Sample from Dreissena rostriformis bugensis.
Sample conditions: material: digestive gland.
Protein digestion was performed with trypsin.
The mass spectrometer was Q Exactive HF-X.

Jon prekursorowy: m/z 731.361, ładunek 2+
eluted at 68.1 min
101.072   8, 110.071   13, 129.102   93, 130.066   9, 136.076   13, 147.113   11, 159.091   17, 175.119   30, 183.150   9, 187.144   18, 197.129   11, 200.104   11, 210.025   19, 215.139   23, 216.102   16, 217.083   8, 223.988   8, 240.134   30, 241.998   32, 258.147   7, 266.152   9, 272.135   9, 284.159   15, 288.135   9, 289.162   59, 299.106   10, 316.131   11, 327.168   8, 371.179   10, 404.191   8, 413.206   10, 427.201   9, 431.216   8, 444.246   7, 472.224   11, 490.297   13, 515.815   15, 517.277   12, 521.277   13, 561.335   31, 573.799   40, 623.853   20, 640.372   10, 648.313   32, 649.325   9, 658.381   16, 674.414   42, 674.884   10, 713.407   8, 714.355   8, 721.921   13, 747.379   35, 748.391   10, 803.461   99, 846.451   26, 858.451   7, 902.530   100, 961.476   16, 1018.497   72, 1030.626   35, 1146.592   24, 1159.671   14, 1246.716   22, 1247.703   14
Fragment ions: 159.091 -> imm W; 175.119 -> y1; 272.135 -> y2-NH3; 288.135 -> a2; 289.162 -> y2; 316.131 -> b2; 404.191 -> y3; 427.201 -> b3-NH3; 517.277 -> y4; 573.799 -> y10²⁺; 648.313 -> y5; 747.379 -> y6; 846.451 -> y7; 961.476 -> y8; 1018.497 -> y9; 1146.592 -> y10
First choice: WEKGDVVMIDNR
Estimated probability: 99%
Other contenders: none in contention
Chemical formula: C63H100N18O20S | Calculated mass: 1460.7082 Da | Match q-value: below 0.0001 | Observed mass: 1460.707 Da